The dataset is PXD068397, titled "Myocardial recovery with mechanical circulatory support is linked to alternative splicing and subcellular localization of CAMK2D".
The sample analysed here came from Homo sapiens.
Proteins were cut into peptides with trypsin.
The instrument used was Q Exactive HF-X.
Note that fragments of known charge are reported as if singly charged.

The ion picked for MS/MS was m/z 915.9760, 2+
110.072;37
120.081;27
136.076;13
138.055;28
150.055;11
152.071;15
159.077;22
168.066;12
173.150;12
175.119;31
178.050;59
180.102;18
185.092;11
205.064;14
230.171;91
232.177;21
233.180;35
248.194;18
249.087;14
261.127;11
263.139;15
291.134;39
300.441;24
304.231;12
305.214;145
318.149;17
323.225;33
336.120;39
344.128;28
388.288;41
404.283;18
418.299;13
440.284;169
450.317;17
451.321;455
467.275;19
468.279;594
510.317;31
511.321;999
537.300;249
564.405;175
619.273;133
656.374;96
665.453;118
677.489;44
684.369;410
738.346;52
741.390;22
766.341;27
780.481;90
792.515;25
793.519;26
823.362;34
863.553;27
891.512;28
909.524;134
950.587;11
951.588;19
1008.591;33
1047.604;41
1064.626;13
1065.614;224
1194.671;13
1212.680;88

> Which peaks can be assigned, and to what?
451.321 (y1 +K[+304.2071]), 564.405 (y2 +L), 665.453 (y3 +T), 780.481 (y4 +D), 909.524 (y5 +E), 1008.591 (y6 +V), 1065.614 (y7 +G), 1212.680 (y8 +F), 468.279 (b1 +[+304.2071]-Y), 619.273 (b2 +C[+47.9847]), 766.341 (b3 +F), 823.362 (b4 +G), 891.512 (y5-H2O), 1047.604 (y7-H2O), 1194.671 (y8-H2O), 440.284 (a1), 738.346 (a3), 120.081 (immonium F), 136.076 (immonium Y), 305.214 (tag ion)

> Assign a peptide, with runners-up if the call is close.
* [+304.2071]-YC[+47.9847]FGVEDTLK[+304.2071], probability 90%

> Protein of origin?
Eukaryotic peptide chain release factor subunit 1 (ETF1, P62495), residues 301 to 310.

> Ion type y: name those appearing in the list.
y1, y2, y3, y4, y5, y6, y7 and y8.

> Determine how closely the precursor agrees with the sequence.
Since the calculated m/z is 915.9756, the error works out to +0.4 ppm.